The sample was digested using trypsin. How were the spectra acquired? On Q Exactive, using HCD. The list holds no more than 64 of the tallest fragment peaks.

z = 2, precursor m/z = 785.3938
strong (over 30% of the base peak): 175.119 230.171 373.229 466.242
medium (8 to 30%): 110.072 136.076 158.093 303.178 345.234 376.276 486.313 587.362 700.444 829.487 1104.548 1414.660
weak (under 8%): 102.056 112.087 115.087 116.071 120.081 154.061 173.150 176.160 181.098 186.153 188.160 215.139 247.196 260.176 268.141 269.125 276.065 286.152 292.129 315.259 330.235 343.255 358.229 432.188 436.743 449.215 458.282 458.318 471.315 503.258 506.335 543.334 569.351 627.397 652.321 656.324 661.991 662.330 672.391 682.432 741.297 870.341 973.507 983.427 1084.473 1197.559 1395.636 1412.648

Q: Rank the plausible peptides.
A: (+229.16)-E(+14.02)LTLEC(+57.02)DYQR
Chance of being right: 90%

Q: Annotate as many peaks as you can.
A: {"230.171": "whole tag", "466.242": "y3+", "175.119": "y1+", "373.229": "b1+", "136.076": "imm(Y)", "587.362": "b3+", "486.313": "b2+", "345.234": "a1+", "1104.548": "b7+", "829.487": "b5+", "700.444": "b4+", "303.178": "y2+", "158.093": "y1-NH3+", "286.152": "y2-NH3+", "569.351": "b3-H2O+", "741.297": "y5+", "1197.559": "y9+", "276.065": "internal C(+57.02)D", "682.432": "b4-H2O+", "102.056": "imm(E)", "1084.473": "y8+", "112.087": "imm(R-NH3)", "215.139": "internal LT", "458.318": "a2+", "870.341": "y6+", "983.427": "y7+", "292.129": "internal YQ", "449.215": "y3-NH3+"}

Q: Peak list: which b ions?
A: b1, b2, b3, b4, b5 and b7.

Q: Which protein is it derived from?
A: Atypical kinase COQ8A, mitochondrial (Coq8a, Q60936), residues 398 to 407.